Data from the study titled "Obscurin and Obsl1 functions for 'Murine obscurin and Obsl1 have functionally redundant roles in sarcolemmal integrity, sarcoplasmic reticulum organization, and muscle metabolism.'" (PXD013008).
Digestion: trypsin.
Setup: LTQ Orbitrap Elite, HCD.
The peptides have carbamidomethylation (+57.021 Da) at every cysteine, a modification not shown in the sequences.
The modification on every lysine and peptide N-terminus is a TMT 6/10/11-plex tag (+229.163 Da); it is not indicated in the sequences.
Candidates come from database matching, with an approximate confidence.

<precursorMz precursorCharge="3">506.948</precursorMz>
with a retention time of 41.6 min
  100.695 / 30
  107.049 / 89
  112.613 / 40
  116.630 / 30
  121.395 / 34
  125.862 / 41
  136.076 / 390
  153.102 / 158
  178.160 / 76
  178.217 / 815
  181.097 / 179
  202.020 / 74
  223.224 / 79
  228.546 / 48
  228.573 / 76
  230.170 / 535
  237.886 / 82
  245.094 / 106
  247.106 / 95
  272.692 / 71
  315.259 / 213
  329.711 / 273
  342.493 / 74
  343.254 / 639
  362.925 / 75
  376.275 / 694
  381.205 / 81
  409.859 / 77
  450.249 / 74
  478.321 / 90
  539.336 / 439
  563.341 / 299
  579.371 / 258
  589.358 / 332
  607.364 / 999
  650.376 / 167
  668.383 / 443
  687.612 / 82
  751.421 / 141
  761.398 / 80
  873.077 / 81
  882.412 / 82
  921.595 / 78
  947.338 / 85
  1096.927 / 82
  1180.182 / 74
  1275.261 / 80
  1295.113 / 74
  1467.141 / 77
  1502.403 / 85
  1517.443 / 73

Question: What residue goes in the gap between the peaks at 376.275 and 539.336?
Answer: Here the gap is 163.061, a match for tyrosine (Y) with its residue mass of 163.063.

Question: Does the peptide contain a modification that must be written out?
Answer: Yes. The peptide carries the following: oxidation on M5.

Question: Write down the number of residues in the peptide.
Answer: Number of residues: 8.

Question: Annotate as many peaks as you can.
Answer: 376.28: y1 +K, 539.34: y2 +Y, 668.38: y3 +E, 343.25: b1 +I, 607.36: b3 +YT, 650.38: y3-H2O, 751.42: y4-CH4SO, 589.36: b3-H2O, 315.26: a1, 478.32: a2, 579.37: a3, 245.09: internal PM[+15.9949], 136.08: imm. Y, 230.17: whole tag

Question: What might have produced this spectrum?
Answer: IYTPM[+15.9949]EYK, 99%